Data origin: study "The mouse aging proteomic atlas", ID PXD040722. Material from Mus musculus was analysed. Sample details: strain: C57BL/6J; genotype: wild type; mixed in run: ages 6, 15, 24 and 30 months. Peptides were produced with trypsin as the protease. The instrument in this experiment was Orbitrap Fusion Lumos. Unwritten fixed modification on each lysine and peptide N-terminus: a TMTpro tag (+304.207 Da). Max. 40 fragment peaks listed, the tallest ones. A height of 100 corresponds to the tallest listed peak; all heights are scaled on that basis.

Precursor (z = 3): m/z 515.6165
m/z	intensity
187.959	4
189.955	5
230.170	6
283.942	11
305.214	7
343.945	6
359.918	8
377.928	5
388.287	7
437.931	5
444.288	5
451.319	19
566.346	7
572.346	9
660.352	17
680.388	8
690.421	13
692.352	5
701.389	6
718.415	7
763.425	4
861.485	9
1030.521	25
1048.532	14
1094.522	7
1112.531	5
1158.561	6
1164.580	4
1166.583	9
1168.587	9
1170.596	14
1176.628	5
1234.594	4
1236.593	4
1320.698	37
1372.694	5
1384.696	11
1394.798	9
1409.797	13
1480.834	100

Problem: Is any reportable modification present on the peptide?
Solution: Yes. Modification(s): oxidation on M4.

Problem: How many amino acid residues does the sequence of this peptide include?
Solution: Residues: 7.

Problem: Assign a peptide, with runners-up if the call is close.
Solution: RQEM[Oxidation]NDK
Est. probability: 99%

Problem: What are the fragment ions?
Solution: 305.214 is whole tag, 451.319 is y_1+, 566.346 is y_2+, 572.346 is b_2-NH3+, 680.388 is y_3+, 690.421 is a_3+, 701.389 is b_3-NH3+, 718.415 is b_3+, 763.425 is y_4-CH4SO+, 1030.521 is b_6-CH4SO+, 1094.522 is b_6+

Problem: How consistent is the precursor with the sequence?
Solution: Theory gives m/z 515.6164; the error is then +0.2 ppm.

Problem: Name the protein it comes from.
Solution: Spectrin beta chain, erythrocytic (Sptb, P15508), residues 1982 to 1988.